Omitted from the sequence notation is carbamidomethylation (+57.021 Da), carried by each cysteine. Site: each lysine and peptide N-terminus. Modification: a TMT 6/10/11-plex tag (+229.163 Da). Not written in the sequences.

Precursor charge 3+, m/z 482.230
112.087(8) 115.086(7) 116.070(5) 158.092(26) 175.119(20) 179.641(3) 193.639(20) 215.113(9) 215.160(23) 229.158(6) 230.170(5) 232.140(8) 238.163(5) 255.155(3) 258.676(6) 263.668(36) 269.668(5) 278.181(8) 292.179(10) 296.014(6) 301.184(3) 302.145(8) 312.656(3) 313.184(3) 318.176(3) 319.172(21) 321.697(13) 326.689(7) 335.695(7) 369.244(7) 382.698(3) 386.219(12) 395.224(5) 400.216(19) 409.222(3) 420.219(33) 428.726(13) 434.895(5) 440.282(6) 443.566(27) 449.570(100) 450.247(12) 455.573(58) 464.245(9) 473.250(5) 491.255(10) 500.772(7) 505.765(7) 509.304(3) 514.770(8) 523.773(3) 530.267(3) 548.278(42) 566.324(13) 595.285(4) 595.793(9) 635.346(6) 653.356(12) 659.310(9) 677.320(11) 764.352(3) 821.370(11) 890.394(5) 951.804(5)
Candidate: RAS[+79.9663]GSEGATSGR [very high]
Modifications: phosphorylation on S3; Intensity explained: 62%; Bonds covered: 11 of 11; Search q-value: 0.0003; Protein match: histone deacetylase (CHLRE_11g467706v5, A0A2K3D7S0); Taxon: Chlamydomonas reinhardtii; Measured neutral mass: 1443.668 Da; Stretches of unproven order: none
Peak identities: imm R-NH3 at 112.087, y(1)-NH3 at 158.092, y(1) at 175.119, b(1)(2+) at 193.639, y(2)-NH3 at 215.113, b(2)(2+) at 229.158, tag ion at 230.170, y(2) at 232.140, b(3)-H3PO4(2+) at 263.668, b(4)-H3PO4(2+) at 292.179, y(3)-NH3 at 302.145, b(3)(2+) at 312.656, y(3) at 319.172, b(5)-H3PO4(2+) at 335.695, b(6)-H3PO4(2+) at 400.216, y(4) at 420.219, b(7)-H3PO4(2+) at 428.726, b(2)-NH3 at 440.282, precursor-H3PO4(3+) at 449.570, b(8)-H3PO4(2+) at 464.245, y(5)-H2O at 473.250, y(5) at 491.255, b(9)-H3PO4(2+) at 514.770, y(6)-H2O at 530.267, y(6) at 548.278, y(7)-H2O at 659.310, y(7) at 677.320, y(8) at 764.352, y(9) at 821.370, y(10)-H3PO4 at 890.394

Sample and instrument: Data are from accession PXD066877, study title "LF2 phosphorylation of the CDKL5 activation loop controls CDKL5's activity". Species sampled: Chlamydomonas reinhardtii. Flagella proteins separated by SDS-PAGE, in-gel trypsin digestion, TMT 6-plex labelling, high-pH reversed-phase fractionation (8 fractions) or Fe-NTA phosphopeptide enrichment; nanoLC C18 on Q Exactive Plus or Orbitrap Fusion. Experimental condition: method: TMT 6-plex, Q Exactive Plus. Proteolysis: trypsin. The fragments were produced by HCD.